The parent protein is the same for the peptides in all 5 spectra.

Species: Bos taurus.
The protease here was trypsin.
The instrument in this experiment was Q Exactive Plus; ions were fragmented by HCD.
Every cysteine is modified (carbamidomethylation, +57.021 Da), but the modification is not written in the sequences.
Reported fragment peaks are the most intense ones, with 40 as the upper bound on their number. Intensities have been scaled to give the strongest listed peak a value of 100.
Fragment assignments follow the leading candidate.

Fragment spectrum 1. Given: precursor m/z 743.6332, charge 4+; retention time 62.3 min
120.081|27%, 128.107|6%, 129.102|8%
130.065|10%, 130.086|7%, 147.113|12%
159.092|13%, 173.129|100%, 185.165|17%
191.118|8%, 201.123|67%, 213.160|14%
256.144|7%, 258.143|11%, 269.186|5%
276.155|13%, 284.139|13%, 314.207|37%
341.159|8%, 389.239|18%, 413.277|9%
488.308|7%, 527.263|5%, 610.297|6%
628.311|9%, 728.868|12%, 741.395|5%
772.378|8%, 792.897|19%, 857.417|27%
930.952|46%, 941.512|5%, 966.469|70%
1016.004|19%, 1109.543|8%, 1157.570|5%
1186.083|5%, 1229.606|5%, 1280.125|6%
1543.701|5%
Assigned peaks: 120.081 -> F immonium, 129.102 -> y1-H2O, 130.086 -> y1-NH3, 147.113 -> y1, 159.092 -> W immonium, 173.129 -> a2, 185.165 -> internal IV-CO, 201.123 -> b2, 213.160 -> internal IV, 256.144 -> internal PW-CO, 258.143 -> y2-H2O, 276.155 -> y2, 284.139 -> internal PW, 314.207 -> b3, 341.159 -> internal GPW, 389.239 -> y3, 413.277 -> b4, 488.308 -> y4, 728.868 -> y12^2+, 792.897 -> y13^2+, 857.417 -> y14^2+, 930.952 -> y15^2+, 941.512 -> b9, 966.469 -> y16^2+, 1016.004 -> y17^2+, 1157.570 -> y19^2+, 1186.083 -> y20^2+, 1229.606 -> y21^2+, 1280.125 -> y22^2+
Peptide: SIIVTSGPWVAFEQSNFRGEMFVLEK
Posterior probability: 0.99

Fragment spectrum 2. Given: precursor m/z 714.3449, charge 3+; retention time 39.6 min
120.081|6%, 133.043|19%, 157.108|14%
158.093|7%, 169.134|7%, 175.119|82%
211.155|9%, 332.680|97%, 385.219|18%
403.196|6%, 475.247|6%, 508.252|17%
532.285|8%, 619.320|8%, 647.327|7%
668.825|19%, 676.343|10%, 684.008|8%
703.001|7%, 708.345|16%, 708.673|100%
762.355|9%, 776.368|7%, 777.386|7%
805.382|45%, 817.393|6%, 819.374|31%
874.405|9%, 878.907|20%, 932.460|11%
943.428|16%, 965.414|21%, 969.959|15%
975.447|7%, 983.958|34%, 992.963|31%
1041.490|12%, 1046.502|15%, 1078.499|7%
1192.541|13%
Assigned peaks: 120.081 -> b2-NH3^2+, 133.043 -> C(cam) immonium, 157.108 -> y1-H2O, 158.093 -> y1-NH3, 175.119 -> y1, 332.680 -> y5^2+, 385.219 -> b3, 403.196 -> b7^2+, 475.247 -> y8^2+, 508.252 -> y4, 532.285 -> b4, 619.320 -> b5, 647.327 -> y5-NH3, 668.825 -> y11^2+, 676.343 -> b6, 708.345 -> precursor-H2O^3+, 708.673 -> precursor-NH3^3+, 762.355 -> y6-NH3, 777.386 -> a7, 805.382 -> b7, 817.393 -> b14^2+, 819.374 -> y7-NH3, 878.907 -> y15^2+, 932.460 -> y8-NH3, 943.428 -> y16^2+, 965.414 -> b8, 975.447 -> b17-NH3^2+, 983.958 -> b17^2+, 992.963 -> y17^2+, 1046.502 -> y9-NH3, 1078.499 -> b9, 1192.541 -> b10
Peptide: RVEFSGECLNLGDRGFER
Posterior probability: 0.99

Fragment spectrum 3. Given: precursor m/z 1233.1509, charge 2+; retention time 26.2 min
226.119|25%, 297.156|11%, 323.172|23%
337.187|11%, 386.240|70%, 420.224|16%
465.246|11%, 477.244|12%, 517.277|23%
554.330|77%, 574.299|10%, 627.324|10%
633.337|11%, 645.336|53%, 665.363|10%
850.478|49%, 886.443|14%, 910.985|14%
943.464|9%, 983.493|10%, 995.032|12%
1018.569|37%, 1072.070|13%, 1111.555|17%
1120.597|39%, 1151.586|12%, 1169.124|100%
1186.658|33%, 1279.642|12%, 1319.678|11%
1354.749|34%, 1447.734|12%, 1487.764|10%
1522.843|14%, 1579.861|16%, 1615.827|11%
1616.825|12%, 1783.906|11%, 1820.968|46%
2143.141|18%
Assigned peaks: 226.119 -> b3, 297.156 -> internal PAQ, 323.172 -> b4, 337.187 -> internal PAPA, 386.240 -> y4, 420.224 -> b5, 465.246 -> internal PAPAQ, 477.244 -> b6, 517.277 -> internal PPPGPA, 554.330 -> y6, 574.299 -> b7, 627.324 -> b8-H2O, 645.336 -> b8, 665.363 -> y7-NH3, 850.478 -> y9, 886.443 -> b11, 910.985 -> y21^2+, 943.464 -> b12, 995.032 -> y23^2+, 1018.569 -> y11, 1072.070 -> y25^2+, 1111.555 -> b14, 1120.597 -> y26^2+, 1169.124 -> y27^2+, 1186.658 -> y13, 1279.642 -> b16, 1354.749 -> y15, 1447.734 -> b18, 1522.843 -> y17, 1579.861 -> y18, 1615.827 -> b20, 1616.825 -> b20 M+1, 1783.906 -> b22, 1820.968 -> y21, 2143.141 -> y25
Peptide: AGPPPGPAPGSGPAPAPAPAPAQPAPAAK
Posterior probability: 0.99

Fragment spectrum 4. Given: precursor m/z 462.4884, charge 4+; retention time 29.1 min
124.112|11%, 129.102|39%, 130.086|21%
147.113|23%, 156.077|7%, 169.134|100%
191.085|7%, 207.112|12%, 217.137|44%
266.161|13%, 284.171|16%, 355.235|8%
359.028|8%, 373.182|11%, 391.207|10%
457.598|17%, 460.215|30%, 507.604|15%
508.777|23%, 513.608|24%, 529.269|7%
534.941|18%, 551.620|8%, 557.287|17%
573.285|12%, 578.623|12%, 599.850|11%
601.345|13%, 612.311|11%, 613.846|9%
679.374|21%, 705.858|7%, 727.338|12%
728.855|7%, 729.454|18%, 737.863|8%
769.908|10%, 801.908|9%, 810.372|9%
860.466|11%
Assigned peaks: 129.102 -> y1-H2O, 130.086 -> y1-NH3, 147.113 -> y1, 207.112 -> y3^2+, 217.137 -> a2, 266.161 -> y2-H2O, 284.171 -> y2, 391.207 -> internal SFR, 534.941 -> y13^3+, 578.623 -> y14^3+, 612.311 -> y5, 727.338 -> y6, 769.908 -> y13-CH4SO^2+, 801.908 -> y13^2+, 810.372 -> y7-CH4SO
Peptide: LMSFRPIKM[Oxidation]DAQEHK
Posterior probability: 0.95

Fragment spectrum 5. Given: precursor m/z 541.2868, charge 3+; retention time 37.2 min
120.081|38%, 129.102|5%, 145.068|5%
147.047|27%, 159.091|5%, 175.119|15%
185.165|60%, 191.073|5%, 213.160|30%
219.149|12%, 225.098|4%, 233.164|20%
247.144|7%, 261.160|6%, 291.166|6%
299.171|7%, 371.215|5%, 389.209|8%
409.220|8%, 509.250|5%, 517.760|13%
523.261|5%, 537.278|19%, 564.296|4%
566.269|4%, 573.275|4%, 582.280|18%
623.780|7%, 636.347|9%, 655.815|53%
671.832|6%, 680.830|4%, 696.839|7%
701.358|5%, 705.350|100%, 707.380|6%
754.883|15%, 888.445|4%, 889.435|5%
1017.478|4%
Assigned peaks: 120.081 -> F immonium, 175.119 -> y1, 185.165 -> a2, 213.160 -> b2, 219.149 -> internal VF-CO, 247.144 -> internal VF, 371.215 -> y3-NH3, 389.209 -> y6^2+, 509.250 -> y8-NH3^2+, 517.760 -> y8^2+, 573.275 -> y9-H2O^2+, 582.280 -> y9^2+, 655.815 -> y10^2+, 696.839 -> y11-NH3^2+, 705.350 -> y11^2+, 754.883 -> y12^2+, 888.445 -> y7-H2O, 889.435 -> y7-NH3, 1017.478 -> y8-NH3
Peptide: LVVFEQENFQGRR
Posterior probability: 0.99
Further peaks fit a co-eluting peptide: EYRKPVDWGAASPAVQSFR, 4+, precursor 541.78. Ions: 409.220 -> y3, 537.278 -> y4, 636.347 -> y5, 707.380 -> y6

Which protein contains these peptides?
Beta-crystallin B1 (CRYBB1, P07318).

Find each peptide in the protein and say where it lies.
AGPPPGPAPGSGPAPAPAPAPAQPAPAAK (24-52), LVVFEQENFQGRR (62-74), RVEFSGECLNLGDRGFER (74-91), SIIVTSGPWVAFEQSNFRGEMFVLEK (94-119), LMSFRPIKMDAQEHK (137-151).

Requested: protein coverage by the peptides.
100 of 253 amino acid residues (40%).